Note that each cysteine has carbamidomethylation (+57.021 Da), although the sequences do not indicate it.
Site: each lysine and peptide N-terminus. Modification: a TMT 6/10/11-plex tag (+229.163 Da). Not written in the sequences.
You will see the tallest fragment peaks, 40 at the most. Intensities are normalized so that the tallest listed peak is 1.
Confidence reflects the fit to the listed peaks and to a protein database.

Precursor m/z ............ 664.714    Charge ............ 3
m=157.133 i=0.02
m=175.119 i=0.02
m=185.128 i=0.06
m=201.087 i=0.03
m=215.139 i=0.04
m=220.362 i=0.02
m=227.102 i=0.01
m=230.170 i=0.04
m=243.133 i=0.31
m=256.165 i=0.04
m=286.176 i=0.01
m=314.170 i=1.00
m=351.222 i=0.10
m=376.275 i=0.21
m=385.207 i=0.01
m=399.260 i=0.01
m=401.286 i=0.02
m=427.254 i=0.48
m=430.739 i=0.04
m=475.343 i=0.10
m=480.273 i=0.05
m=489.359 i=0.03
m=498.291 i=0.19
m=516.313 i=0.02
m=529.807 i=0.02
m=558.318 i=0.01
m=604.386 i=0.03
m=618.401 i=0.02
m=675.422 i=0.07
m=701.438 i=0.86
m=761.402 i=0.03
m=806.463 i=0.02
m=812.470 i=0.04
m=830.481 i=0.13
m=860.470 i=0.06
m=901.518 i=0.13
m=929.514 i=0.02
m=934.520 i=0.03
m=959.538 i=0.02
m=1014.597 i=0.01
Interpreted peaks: 376.28 is y1, 675.42 is y4, 860.47 is b6, 430.74 is y6-17^2, 230.17 is whole tag, 489.36 is y2, 761.40 is b5, 934.52 is y7, 959.54 is b7, 806.46 is y5, 618.40 is y3, 558.32 is y9-17^2
First choice: DVPYGVVVGAMGEIK 0.90
Calculated mass: 1991.1167 Da | Bonds covered: 9 of 14 | Neutral mass: 1991.120 Da | Stretches of unproven order: D1-G5, G9-A10

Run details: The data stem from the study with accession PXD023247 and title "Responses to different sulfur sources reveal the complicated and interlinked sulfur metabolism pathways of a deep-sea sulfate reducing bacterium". The sample is from Oceanidesulfovibrio marinus. Sample details: run type: fraction series; strain: CS1; material: cells. Digestion of the proteins employed trypsin. The instrument was Q Exactive Plus, and the fragmentation method was HCD.